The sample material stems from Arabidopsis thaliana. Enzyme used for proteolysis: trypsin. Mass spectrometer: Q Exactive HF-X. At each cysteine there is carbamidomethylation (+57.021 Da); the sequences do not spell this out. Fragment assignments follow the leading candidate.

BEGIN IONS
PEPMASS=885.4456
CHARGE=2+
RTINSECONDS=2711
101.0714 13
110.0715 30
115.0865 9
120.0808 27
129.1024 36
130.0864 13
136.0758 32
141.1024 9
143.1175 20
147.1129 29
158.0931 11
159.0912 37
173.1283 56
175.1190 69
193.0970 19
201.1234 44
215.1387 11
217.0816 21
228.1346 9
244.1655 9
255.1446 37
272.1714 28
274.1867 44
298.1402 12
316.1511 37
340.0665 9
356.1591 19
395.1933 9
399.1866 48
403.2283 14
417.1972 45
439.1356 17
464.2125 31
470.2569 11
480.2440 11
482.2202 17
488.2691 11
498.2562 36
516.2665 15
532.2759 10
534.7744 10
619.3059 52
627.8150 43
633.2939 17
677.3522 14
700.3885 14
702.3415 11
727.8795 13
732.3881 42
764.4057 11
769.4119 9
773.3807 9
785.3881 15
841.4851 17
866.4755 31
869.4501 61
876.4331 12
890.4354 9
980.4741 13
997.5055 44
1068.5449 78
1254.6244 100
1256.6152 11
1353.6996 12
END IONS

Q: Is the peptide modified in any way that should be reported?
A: Yes, deamidation on N3.

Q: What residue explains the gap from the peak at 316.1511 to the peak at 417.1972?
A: The residue mass of threonine (T) is 101.0477, which matches the gap of 101.0461.

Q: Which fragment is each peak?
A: 175.1190 y1 +R; 274.1867 y2 +V; 403.2283 y3 +E; 532.2759 y4 +E; 619.3059 y5 +S; 732.3881 y6 +L; 869.4501 y7 +H; 997.5055 y8 +Q; 1068.5449 y9 +A; 534.7744 y9++; 1254.6244 y10 +W; 627.8150 y10++; 1353.6996 y11 +V; 677.3522 y11++; 727.8795 y12++ +T; 785.3881 y13++ +N[Deamidated]; 201.1234 b2 +SL; 316.1511 b3 +N[Deamidated]; 417.1972 b4 +T; 516.2665 b5 +V; 702.3415 b6 +W; 773.3807 b7 +A; 158.0931 y1-NH3; 980.4741 y8-NH3; 298.1402 b3-H2O; 399.1866 b4-H2O; 498.2562 b5-H2O; 173.1283 a2; 488.2691 a5; 876.4331 parent-H2O++; 217.0816 int(N[Deamidated]T); 101.0714 immonium Q; 110.0715 immonium H; 159.0912 immonium W

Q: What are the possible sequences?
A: SLN[Deamidated]TVWAQHLSEEVR
Est. probability: 99%

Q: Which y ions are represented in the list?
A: y1, y2, y3, y4, y5, y6, y7, y8, y9, y10, y11, y12 and y13.

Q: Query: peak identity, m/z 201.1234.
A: Peak m/z 201.1234 -> b2: the first 2 residues (SL), charge 1+.

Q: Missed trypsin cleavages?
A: No missed cleavages.

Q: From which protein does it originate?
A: Large ribosomal subunit protein uL3z (ARP1, P17094), residues 101 to 115; the same sequence is also encoded elsewhere (other genes: 6).